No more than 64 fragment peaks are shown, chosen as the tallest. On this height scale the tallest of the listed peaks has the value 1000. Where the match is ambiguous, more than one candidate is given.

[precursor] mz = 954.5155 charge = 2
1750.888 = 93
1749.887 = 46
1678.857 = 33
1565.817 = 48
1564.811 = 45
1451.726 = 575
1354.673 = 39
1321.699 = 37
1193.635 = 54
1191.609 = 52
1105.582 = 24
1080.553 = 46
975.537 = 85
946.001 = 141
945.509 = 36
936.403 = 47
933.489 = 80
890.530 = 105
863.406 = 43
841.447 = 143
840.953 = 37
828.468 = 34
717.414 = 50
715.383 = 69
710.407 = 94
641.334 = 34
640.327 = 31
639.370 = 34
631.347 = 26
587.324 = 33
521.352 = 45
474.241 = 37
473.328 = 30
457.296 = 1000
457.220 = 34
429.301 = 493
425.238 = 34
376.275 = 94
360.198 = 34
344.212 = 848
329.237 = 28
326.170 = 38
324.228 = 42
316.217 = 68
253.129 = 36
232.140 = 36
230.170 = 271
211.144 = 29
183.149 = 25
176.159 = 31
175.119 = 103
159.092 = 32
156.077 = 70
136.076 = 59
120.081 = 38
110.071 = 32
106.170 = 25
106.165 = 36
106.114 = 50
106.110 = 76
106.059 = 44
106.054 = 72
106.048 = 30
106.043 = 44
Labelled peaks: [(175.12, "y1"), (232.14, "y2"), (360.20, "y3"), (474.24, "y4"), (587.32, "y5"), (715.38, "y7"), (828.47, "y8"), (975.54, "y9"), (1191.61, "y11"), (1354.67, "y12"), (1451.73, "y13"), (1564.81, "y14"), (344.21, "b1"), (457.30, "b2"), (717.41, "b4"), (933.49, "b6"), (1080.55, "b7"), (1193.64, "b8"), (1321.70, "b10"), (641.33, "y6-NH3"), (316.22, "a1"), (429.30, "a2"), (945.51, "prec-H2O(2+)"), (946.00, "prec-NH3(2+)"), (183.15, "internal IP-CO"), (211.14, "internal IP"), (120.08, "F immonium"), (136.08, "Y immonium"), (230.17, "cleaved tag"), (1565.82, "y14 isotope")]
Best match: [TMT6plex]-NIPYSEFLGALNQGR - 0.99
Mass error: +3.2 ppm; Cleavages seen: 12 of 14; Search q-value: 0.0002; Source protein: ATP-dependent zinc metalloprotease FtsH (ftsH, A0A6P1ZDY7); Organism: Oceanidesulfovibrio marinus; Measured neutral mass: 1907.016 Da

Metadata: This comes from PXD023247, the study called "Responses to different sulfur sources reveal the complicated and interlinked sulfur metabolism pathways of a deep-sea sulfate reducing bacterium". The specimen is from Oceanidesulfovibrio marinus. Experimental condition: run type: fraction series; strain: CS1; material: cells. Proteolysis: trypsin. Spectra were acquired by HCD fragmentation; the instrument was Q Exactive Plus.